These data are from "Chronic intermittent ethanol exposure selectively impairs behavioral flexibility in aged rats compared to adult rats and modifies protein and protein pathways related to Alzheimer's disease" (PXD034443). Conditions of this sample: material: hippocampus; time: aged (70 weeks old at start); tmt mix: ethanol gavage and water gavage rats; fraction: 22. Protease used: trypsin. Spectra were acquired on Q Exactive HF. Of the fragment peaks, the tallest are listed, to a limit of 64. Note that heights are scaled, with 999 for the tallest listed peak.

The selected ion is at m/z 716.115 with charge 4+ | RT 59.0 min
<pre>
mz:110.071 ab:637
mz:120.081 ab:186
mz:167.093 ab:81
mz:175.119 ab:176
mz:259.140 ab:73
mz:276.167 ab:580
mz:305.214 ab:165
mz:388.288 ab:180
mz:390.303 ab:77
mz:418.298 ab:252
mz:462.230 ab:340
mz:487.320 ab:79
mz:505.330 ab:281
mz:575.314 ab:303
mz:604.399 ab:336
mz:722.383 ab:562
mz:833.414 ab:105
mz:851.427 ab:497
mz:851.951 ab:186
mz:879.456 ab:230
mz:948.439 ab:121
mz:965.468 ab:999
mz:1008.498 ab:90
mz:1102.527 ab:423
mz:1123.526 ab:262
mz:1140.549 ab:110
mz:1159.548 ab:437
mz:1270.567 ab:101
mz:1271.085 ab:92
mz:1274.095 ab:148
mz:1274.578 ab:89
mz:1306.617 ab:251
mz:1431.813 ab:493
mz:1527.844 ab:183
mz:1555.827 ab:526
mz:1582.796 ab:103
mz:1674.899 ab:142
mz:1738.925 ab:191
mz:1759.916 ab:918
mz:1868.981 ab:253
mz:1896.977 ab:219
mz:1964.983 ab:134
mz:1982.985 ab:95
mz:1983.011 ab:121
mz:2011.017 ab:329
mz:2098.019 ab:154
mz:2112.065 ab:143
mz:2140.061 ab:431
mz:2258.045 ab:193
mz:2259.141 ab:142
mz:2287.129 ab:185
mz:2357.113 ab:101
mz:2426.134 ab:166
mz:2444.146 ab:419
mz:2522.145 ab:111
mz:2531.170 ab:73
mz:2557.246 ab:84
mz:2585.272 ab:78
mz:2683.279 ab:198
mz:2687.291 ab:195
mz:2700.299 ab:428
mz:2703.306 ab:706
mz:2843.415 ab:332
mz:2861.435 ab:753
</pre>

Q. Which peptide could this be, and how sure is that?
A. [+304.2071]-ISVC[+57.0215]DEDK[+304.2071]FGHNEFIGETR [firm]

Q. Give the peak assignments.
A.
  110.071 imm H
  120.081 imm F
  175.119 y(1)
  259.140 y(2)-NH3
  276.167 y(2)
  305.214 cleaved tag
  390.303 a(1)
  418.298 b(1)
  462.230 y(4)
  487.320 b(2)-H2O
  505.330 b(2)
  575.314 y(5)
  604.399 b(3)
  722.383 y(6)
  833.414 y(7)-H2O
  851.427 y(7)
  851.951 b(9)²⁺
  879.456 b(5)
  948.439 y(8)-NH3
  965.468 y(8)
  1008.498 b(6)
  1102.527 y(9)
  1123.526 b(7)
  1159.548 y(10)
  1306.617 y(11)
  1555.827 b(8)
  1738.925 y(12)
  1759.916 b(10)
  1868.981 a(11)
  1896.977 b(11)
  1964.983 y(14)-H2O
  1982.985 y(14)
  1983.011 a(12)
  2011.017 b(12)
  2098.019 y(15)
  2112.065 a(13)
  2140.061 b(13)
  2258.045 y(16)
  2259.141 a(14)
  2287.129 b(14)
  2357.113 y(17)
  2426.134 y(18)-H2O
  2444.146 y(18)
  2861.435 p